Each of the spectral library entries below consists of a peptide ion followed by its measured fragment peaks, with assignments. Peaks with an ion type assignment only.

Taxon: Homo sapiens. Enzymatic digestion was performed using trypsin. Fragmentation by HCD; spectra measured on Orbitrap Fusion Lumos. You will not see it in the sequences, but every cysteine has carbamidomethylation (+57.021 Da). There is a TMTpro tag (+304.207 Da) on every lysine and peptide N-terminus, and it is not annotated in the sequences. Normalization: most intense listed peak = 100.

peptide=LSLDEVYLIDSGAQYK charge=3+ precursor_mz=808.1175
451.319: 100 <y1+>
961.551: 78 <b6+>
862.483: 59 <b5+>
136.075: 50 <imm(Y)>
614.382: 45 <y2+>
1124.614: 40 <b7+>
418.298: 22 <b1+>
742.441: 20 <y3+>
1072.558: 19 <y7+>
1237.699: 16 <b8+>
870.499: 16 <y5+>
733.440: 15 <b4+>
305.214: 13 <whole tag>
Confidence: 0.98

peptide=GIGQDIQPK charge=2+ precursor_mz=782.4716
548.372: 100 <y2+>
775.426: 47 <b5+>
1016.568: 34 <b7+>
888.510: 18 <b6+>
475.319: 17 <b2+>
362.235: 16 <b1+>
660.402: 13 <b4+>
451.319: 11 <y1+>
305.214: 10 <whole tag>
659.405: 9 <y3-NH3+>
789.515: 9 <y4+>
676.431: 8 <y3+>
658.420: 8 <y3-H2O+>
532.341: 7 <b3+>
447.324: 7 <a2+>
988.573: 5 <a7+>
1089.621: 4 <y7+>
904.540: 4 <y5+>
Confidence: 0.99